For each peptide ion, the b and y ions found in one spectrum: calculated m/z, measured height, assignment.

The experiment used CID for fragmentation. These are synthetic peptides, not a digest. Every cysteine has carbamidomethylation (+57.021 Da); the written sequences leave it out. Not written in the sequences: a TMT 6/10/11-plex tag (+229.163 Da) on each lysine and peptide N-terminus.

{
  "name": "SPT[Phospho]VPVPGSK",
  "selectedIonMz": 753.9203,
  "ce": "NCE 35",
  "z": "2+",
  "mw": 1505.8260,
  "masses": [317.202,358.729,376.276,407.255,414.255,463.308,520.329,547.296,595.269,617.382,694.337,716.450,813.503,890.459,912.572,987.511,1093.586,1131.565,1190.638],
  "heights": [170,20,80,20,40,20,10,20,110,490,190,40,999,120,539,10,90,10,60],
  "ion": ["b1","y5(2+)","y1","y6(2+)","b2","y2","y3","y8(2+)","b3","y4","b4","y5","y6","b6","y7","b7","y8","b9","y9"]
}

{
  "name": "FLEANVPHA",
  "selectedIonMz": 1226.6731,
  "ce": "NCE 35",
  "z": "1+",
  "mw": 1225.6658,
  "masses": [490.323,608.315,619.365,690.402,804.445,850.442,903.514,1000.567,1137.625],
  "heights": [20,10,60,60,509,10,999,20,120],
  "ion": ["b2","y6","b3","b4","b5","y8","b6","b7","b8"]
}

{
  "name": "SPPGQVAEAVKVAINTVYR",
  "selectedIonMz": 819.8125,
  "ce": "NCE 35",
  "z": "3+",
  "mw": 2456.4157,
  "masses": [317.202,338.182,414.255,437.251,538.298,568.329,646.898,652.341,696.388,731.951,761.953,765.425,795.456,796.472,811.488,831.991,836.462,847.006,866.493,881.525,903.548,935.531,945.554,960.570,974.065,995.536,1011.093,1022.591,1060.628,1066.573,1071.118,1142.159,1165.641,1292.789,1391.857,1462.894,1591.937,1662.974],
  "heights": [254,30,15,15,45,30,164,104,298,477,373,134,89,149,149,149,239,328,60,75,209,239,45,104,164,149,134,194,149,60,999,313,75,104,60,60,30,30],
  "ion": ["b1","y2","b2","y3","y4","b4","y9(2+)","y5","b5","y11(2+)","b11(2+)","y6","b6","y12(2+)","b12(2+)","y13(2+)","y7","b13(2+)","b7","y14(2+)","b14(2+)","y8","y15(2+)","b15(2+)","y16(2+)","b8","b16(2+)","y17(2+)","b17(2+)","b9","y18(2+)","b18(2+)","b10","y9","y10","y11","y12","y13"]
}